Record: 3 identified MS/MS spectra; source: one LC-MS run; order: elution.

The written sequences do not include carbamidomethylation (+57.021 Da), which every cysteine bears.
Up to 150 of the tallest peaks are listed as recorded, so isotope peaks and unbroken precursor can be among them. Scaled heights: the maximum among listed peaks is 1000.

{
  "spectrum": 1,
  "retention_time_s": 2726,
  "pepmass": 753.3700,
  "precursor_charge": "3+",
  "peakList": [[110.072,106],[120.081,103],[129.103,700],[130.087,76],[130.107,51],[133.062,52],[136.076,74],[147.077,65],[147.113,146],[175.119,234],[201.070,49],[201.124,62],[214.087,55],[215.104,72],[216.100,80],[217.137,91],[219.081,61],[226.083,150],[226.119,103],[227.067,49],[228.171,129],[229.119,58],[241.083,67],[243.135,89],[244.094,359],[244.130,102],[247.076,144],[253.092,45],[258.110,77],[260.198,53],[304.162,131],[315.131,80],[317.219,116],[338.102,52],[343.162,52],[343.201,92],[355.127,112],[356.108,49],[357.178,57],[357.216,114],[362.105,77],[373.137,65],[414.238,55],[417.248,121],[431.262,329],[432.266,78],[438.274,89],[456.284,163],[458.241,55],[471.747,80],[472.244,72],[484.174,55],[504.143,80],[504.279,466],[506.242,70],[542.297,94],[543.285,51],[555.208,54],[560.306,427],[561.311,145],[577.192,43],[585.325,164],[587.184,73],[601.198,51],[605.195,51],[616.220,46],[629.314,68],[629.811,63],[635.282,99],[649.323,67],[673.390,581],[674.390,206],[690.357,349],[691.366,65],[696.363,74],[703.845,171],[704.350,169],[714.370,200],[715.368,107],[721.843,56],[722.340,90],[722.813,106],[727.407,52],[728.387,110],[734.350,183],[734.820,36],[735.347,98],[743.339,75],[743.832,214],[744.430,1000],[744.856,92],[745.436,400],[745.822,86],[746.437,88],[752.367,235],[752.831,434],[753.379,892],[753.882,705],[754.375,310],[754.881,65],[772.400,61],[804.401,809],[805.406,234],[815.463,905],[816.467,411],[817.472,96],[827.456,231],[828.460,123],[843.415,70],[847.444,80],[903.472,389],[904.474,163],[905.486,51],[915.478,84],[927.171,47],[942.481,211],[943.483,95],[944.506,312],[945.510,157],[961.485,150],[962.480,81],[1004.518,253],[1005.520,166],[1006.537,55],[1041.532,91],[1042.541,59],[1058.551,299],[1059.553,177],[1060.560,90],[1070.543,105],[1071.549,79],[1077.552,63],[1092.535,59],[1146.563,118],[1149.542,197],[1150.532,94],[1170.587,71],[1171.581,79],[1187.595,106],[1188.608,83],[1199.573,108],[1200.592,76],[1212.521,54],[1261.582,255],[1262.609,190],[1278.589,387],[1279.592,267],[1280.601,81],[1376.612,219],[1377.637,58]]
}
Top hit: VDKIEELDQENEAALENGIK via the M+1 peak (confidence 0.90)
Monoisotopic mass: 2256.1121 Da
Taxon: Homo sapiens
Ions assigned:
129.103 → y1-H2O
130.087 → y1-NH3
130.107 → y1-H2O iso1
147.113 → y1
215.104 → b2
260.198 → y2
315.131 → internal NEA
317.219 → y3
343.201 → b3
355.127 → internal DQE-H2O
357.178 → internal LDQ
357.216 → internal DKI
373.137 → internal DQE
414.238 → y4-NH3
431.262 → y4
432.266 → y4 iso1
438.274 → b4-H2O
456.284 → b4
471.747 → b8²⁺
472.244 → b8²⁺ iso1
542.297 → y5-H2O
543.285 → y5-NH3
560.306 → y5
561.311 → y5 iso1
585.325 → b5
649.323 → y12-H2O²⁺
673.390 → y6
674.390 → y6 iso1
696.363 → b6-H2O
714.370 → b6
715.368 → b6 iso1
721.843 → b12²⁺
722.340 → b12²⁺ iso1
727.407 → y7-NH3
744.430 → y7
745.436 → y7 iso1
746.437 → y7 iso2
815.463 → y8
816.467 → y8 iso1
817.472 → y8 iso2
827.456 → b7
828.460 → b7 iso1
942.481 → b8
943.483 → b8 iso1
944.506 → y9
945.510 → y9 iso1
1041.532 → y10-NH3
1042.541 → a9
1058.551 → y10
1059.553 → y10 iso1
1060.560 → y10 iso2
1070.543 → b9
1071.549 → b9 iso1
1171.581 → a10
1187.595 → y11
1188.608 → y11 iso1
1199.573 → b10

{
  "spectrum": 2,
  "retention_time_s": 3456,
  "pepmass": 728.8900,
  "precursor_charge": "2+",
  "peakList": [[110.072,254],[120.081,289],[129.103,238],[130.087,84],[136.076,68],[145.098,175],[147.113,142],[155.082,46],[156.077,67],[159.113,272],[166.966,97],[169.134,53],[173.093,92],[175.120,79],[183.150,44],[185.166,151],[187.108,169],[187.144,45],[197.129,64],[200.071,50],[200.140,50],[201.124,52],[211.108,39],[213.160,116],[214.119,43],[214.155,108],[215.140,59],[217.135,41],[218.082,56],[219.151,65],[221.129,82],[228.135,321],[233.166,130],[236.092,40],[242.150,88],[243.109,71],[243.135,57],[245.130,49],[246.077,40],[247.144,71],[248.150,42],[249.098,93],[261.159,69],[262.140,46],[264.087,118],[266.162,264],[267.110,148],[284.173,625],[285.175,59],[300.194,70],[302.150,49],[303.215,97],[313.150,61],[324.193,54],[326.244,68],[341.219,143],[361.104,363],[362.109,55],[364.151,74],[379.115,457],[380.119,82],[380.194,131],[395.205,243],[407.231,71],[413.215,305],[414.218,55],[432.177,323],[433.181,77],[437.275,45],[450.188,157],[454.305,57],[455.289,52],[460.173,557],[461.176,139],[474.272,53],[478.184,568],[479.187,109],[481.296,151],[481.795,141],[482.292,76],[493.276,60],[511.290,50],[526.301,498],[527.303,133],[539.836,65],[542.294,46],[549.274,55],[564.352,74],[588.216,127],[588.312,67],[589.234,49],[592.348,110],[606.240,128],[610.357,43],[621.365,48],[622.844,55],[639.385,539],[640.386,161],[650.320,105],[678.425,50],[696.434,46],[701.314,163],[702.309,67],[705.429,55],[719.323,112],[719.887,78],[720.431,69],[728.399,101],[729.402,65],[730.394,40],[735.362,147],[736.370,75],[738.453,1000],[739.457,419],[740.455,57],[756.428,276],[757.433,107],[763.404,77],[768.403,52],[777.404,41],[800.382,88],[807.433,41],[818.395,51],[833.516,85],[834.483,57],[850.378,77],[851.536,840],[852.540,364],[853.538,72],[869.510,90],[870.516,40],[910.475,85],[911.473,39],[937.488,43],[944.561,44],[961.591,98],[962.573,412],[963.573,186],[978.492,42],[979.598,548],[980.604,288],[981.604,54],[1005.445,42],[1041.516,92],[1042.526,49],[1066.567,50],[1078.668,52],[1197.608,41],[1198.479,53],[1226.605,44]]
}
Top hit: [Carbamyl]-TFDAQIVIIEHK (confidence 0.90)
Monoisotopic mass: 1455.7722 Da
Taxon: Homo sapiens
Ions assigned:
110.072 → imm(H)
120.081 → imm(F)
129.103 → y1-H2O
130.087 → y1-NH3
147.113 → y1
185.166 → internal IV-CO
213.160 → internal IV
214.155 → internal QI-CO
215.140 → internal IE-CO
242.150 → internal QI
243.135 → internal IE
249.098 → internal EH-H2O
266.162 → y2-H2O
267.110 → internal EH
284.173 → y2
285.175 → y2 iso1
326.244 → internal IVI
341.219 → internal QIV
380.194 → internal IEH
395.205 → y3-H2O
413.215 → y3
414.218 → y3 iso1
454.305 → internal QIVI
455.289 → internal VIIE
481.296 → y8-H2O²⁺
481.795 → y8-H2O²⁺ iso1
482.292 → y8-H2O²⁺ iso2
493.276 → internal IIEH
526.301 → y4
527.303 → y4 iso1
639.385 → y5
640.386 → y5 iso1
719.887 → precursor-H2O²⁺
738.453 → y6
739.457 → y6 iso1
740.455 → y6 iso2
851.536 → y7
852.540 → y7 iso1
853.538 → y7 iso2
961.591 → y8-H2O
962.573 → y8-NH3
963.573 → y8-NH3 iso1
979.598 → y8
980.604 → y8 iso1
981.604 → y8 iso2

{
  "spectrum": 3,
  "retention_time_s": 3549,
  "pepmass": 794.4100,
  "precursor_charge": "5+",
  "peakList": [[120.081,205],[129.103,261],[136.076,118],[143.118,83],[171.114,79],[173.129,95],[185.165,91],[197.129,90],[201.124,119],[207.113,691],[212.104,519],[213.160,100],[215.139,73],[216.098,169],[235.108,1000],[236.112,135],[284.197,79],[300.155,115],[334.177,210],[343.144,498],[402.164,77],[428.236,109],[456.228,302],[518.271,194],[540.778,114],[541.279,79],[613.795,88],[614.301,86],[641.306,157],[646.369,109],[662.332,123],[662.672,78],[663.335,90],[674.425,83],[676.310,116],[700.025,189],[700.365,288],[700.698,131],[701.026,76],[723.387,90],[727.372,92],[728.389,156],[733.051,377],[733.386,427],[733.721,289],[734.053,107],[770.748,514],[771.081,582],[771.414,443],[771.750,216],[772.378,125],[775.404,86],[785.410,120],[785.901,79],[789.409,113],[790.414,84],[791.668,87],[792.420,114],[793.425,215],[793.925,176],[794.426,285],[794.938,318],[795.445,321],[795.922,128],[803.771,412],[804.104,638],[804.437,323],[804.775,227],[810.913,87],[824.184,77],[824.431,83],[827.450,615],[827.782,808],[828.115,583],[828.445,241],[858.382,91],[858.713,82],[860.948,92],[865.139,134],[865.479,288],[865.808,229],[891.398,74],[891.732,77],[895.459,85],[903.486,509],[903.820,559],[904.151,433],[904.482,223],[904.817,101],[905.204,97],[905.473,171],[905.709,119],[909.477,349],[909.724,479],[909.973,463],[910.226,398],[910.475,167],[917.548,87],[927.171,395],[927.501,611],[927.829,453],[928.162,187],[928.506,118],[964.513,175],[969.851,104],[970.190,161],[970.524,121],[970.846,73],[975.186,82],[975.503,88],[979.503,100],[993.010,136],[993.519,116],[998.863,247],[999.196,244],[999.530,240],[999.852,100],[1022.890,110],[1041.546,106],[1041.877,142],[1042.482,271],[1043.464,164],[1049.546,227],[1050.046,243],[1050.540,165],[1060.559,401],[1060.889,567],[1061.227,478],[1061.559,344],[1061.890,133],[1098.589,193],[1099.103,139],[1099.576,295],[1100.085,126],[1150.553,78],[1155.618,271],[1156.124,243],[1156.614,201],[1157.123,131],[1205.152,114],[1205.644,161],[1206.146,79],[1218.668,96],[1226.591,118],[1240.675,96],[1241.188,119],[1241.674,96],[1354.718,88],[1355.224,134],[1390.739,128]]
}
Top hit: SFVPNMIGGASQADLAVLVISARKGEFETGFEKGGQTR (confidence 0.90)
Monoisotopic mass: 3967.0262 Da
Ions assigned:
120.081 → imm(F)
143.118 → internal IG-CO
171.114 → internal IG
173.129 → internal IS-CO
185.165 → internal VL-CO
197.129 → internal VP
201.124 → internal IS
207.113 → a2
212.104 → internal PN
213.160 → internal VL
216.098 → internal SQ
235.108 → b2
236.112 → b2 iso1
284.197 → internal LAV
300.155 → internal ADL
334.177 → b3
343.144 → internal PNM
402.164 → internal SQAD
456.228 → internal PNMI
518.271 → y5
540.778 → y10²⁺
541.279 → y10²⁺ iso1
646.369 → y6
662.332 → y18³⁺
662.672 → y18³⁺ iso1
676.310 → b6
700.025 → y19³⁺
700.365 → y19³⁺ iso1
700.698 → y19³⁺ iso2
701.026 → y19³⁺ iso3
733.051 → y20³⁺
733.386 → y20³⁺ iso1
733.721 → y20³⁺ iso2
734.053 → y20³⁺ iso3
770.748 → y21³⁺
771.081 → y21³⁺ iso1
771.414 → y21³⁺ iso2
771.750 → y21³⁺ iso3
772.378 → b7-NH3
775.404 → y7
789.409 → b7
790.414 → b7 iso1
803.771 → y22³⁺
804.104 → y22³⁺ iso1
804.437 → y22³⁺ iso2
804.775 → y22³⁺ iso3
827.450 → y23³⁺
827.782 → y23³⁺ iso1
828.115 → y23³⁺ iso2
828.445 → y23³⁺ iso3
865.139 → y24³⁺
865.479 → y24³⁺ iso1
865.808 → y24³⁺ iso2
903.486 → y25³⁺
903.820 → y25³⁺ iso1
904.151 → y25³⁺ iso2
904.482 → y25³⁺ iso3
927.171 → y26³⁺
927.501 → y26³⁺ iso1
927.829 → y26³⁺ iso2
928.162 → y26³⁺ iso3
969.851 → y27³⁺
970.190 → y27³⁺ iso1
970.524 → y27³⁺ iso2
979.503 → y9
993.010 → y18²⁺
993.519 → y18²⁺ iso1
998.863 → y28³⁺
999.196 → y28³⁺ iso1
999.530 → y28³⁺ iso2
1041.546 → y30³⁺
1041.877 → y30³⁺ iso1
1049.546 → y19²⁺
1050.046 → y19²⁺ iso1
1050.540 → y19²⁺ iso2
1060.559 → y31³⁺
1060.889 → y31³⁺ iso1
1061.227 → y31³⁺ iso2
1061.559 → y31³⁺ iso3
1155.618 → y21²⁺
1156.124 → y21²⁺ iso1
1205.152 → y22²⁺
1205.644 → y22²⁺ iso1
1206.146 → y22²⁺ iso2
1240.675 → y23²⁺
1241.188 → y23²⁺ iso1
1354.718 → y25²⁺
1355.224 → y25²⁺ iso1

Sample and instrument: Derived from Homo sapiens. Proteins were cut into peptides with trypsin. The technique used to fragment the peptides was HCD.